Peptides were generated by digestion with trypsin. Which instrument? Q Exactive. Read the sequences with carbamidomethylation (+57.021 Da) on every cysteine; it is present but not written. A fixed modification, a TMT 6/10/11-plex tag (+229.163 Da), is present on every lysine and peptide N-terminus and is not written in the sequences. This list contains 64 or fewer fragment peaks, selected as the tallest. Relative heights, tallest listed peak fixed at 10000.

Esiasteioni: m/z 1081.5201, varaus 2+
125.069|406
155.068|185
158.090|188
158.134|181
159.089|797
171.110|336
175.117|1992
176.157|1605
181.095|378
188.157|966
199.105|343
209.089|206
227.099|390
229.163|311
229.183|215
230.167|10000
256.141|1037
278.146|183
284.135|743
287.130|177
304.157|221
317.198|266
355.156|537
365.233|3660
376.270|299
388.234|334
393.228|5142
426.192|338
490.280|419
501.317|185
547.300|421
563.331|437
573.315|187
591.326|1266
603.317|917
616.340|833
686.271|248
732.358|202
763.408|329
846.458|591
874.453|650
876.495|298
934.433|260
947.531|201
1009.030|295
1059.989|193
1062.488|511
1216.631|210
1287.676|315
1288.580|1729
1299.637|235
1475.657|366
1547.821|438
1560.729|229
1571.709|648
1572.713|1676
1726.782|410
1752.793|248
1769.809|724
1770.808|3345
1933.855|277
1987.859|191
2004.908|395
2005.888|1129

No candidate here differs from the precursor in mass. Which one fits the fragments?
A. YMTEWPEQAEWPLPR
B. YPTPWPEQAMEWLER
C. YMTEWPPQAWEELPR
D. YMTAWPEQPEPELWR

B.

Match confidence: fairly high
Identified fragments: 230.17 cleaved tag | 393.23 b1 | 365.23 a1 | 175.12 y1 | 1288.58 y10 | 591.33 b3 | 603.32 y4 | 159.09 Imm-W | 1769.81 y14 | 874.45 b5 | 1571.71 y12 | 846.46 a5 | 355.16 int(PEQ) | 1062.49 y8 | 563.33 a3 | 490.28 b2 | 426.19 int(PEQA) | 934.43 y7 | 686.27 int(PEQAME) | 1752.79 y14-NH3 | 1299.64 b9 | 304.16 y2 | 732.36 y5 | 158.09 y1-NH3 | 573.32 b3-H2O | 287.13 y2-NH3